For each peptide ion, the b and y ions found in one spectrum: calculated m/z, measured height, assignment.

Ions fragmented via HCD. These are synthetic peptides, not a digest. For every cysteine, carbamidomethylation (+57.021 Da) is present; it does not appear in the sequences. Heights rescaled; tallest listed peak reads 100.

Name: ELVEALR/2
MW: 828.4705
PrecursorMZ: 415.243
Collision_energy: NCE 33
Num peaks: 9
175.119 40 y1
243.134 11 b2
288.203 13 y2
294.179 1 y5^2
359.240 52 y3
471.245 2 b4
488.283 100 y4
587.351 69 y5
700.435 3 y6

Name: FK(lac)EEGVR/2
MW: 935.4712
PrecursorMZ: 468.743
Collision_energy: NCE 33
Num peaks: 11
175.119 14 y1
274.187 1 y2
331.209 18 y3
348.192 11 b2
395.209 8 y6^2
460.251 26 y4
477.234 3 b3
589.294 100 y5
606.277 1 b4
663.298 1 b5
789.410 46 y6

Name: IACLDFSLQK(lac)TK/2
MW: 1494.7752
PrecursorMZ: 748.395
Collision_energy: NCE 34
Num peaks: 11
147.113 11 y1
185.128 23 b2
248.160 15 y2
448.277 45 y3
573.270 1 b5
576.335 24 y4
689.419 24 y5
776.451 54 y6
923.520 57 y7
1038.547 100 y8
1151.631 52 y9